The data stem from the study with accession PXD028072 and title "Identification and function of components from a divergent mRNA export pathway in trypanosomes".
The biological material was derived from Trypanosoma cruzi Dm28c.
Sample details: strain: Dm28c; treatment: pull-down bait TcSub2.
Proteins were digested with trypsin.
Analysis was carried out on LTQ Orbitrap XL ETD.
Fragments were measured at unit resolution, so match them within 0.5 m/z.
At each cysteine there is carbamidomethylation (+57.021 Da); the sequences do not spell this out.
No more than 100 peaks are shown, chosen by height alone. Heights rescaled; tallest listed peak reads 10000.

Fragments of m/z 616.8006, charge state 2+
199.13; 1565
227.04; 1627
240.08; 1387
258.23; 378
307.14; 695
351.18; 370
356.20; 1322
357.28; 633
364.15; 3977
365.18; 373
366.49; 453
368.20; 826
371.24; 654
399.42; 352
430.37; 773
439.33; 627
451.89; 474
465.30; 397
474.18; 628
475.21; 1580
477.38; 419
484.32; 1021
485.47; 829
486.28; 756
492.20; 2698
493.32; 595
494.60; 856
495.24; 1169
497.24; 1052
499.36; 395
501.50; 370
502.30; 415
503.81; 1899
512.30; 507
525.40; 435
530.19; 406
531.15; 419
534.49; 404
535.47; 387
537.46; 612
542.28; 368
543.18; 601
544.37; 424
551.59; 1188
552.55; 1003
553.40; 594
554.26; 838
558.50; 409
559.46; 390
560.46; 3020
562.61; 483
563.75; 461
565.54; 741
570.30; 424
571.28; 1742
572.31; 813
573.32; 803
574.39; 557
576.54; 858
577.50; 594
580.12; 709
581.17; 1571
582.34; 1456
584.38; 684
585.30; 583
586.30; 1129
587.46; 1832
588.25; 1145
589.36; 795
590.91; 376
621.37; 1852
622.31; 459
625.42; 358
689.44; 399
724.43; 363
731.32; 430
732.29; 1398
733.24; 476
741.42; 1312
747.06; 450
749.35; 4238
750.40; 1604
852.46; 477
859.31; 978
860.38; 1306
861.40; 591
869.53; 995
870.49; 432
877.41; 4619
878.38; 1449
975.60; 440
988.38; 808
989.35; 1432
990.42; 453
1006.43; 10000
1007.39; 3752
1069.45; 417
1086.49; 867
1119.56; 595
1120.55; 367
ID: ILEQQEQGCK [near certain]
Modified residues: only the fixed ones
Molecular formula: C50H85N15O19S
Calculated mass: 1231.5867 Da
Error: -0.0 ppm
Intensity explained: 58%
Bonds covered: 9 of 9
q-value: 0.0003
Protein's organism: Trypanosoma cruzi
Neutral mass: 1231.587 Da
Order not shown by the fragments: none
Ion assignments:
  199.13 a2
  227.04 b2
  307.14 y2
  356.20 b3
  364.15 y3
  365.18 y3 M+1
  474.18 y4-H2O
  475.21 y4-NH3
  484.32 b4
  492.20 y4
  493.32 y4 M+1
  503.81 y8^2
  560.46 y9^2
  584.38 a5
  621.37 y5
  622.31 y5 M+1
  724.43 b6-NH3
  731.32 y6-H2O
  732.29 y6-NH3
  733.24 y6-NH3 M+1
  741.42 b6
  749.35 y6
  750.40 y6 M+1
  852.46 b7-NH3
  860.38 y7-NH3
  861.40 y7-NH3 M+1
  869.53 b7
  870.49 b7 M+1
  877.41 y7
  878.38 y7 M+1
  988.38 y8-H2O
  1006.43 y8
  1007.39 y8 M+1
  1069.45 b9-NH3
  1086.49 b9
  1119.56 y9
  1120.55 y9 M+1